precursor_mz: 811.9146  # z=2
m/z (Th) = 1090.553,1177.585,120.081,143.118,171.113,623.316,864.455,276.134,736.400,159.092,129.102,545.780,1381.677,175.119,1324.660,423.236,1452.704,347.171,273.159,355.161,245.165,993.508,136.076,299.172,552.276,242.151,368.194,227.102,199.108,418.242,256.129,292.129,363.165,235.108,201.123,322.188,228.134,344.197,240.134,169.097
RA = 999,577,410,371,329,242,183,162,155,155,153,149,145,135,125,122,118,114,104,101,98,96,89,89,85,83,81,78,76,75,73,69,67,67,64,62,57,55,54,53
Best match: AVAGFSPEQIAETFR
Match probability: 0.99
Also possible: -
Modifications: none
Elemental formula: C73H111N19O23
Calculated monoisotopic mass: 1621.8100 Da
Precursor mass error: +2.8 ppm
Explained intensity: 82%
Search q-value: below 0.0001
Observed mass: 1621.815 Da
Order not fixed by the main ion series: A1-V2
Fragment ions: 120.081 (imm F), 143.118 (a(2)), 171.113 (b(2)), 175.119 (y(1)), 199.108 (internal PE-CO), 227.102 (internal PE), 228.134 (internal VAG), 235.108 (internal FS), 242.151 (b(3)), 276.134 (internal AGF), 292.129 (internal GFS), 299.172 (b(4)), 322.188 (y(2)), 355.161 (internal PEQ), 363.165 (internal AGFS), 423.236 (y(3)), 545.780 (y(9)++), 552.276 (y(4)), 623.316 (y(5)), 736.400 (y(6)), 864.455 (y(7)), 993.508 (y(8)), 1090.553 (y(9)), 1177.585 (y(10)), 1324.660 (y(11)), 1381.677 (y(12)), 1452.704 (y(13))

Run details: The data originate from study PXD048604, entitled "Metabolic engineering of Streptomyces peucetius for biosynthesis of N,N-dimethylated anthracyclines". The sample is from Streptomyces peucetius subsp. caesius. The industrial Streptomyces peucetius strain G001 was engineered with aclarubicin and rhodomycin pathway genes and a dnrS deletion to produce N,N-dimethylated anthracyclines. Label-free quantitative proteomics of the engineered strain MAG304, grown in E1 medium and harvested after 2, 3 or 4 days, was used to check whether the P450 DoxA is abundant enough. Cleavage enzyme: trypsin. The spectra come from Q Exactive HF, and fragmentation was by HCD.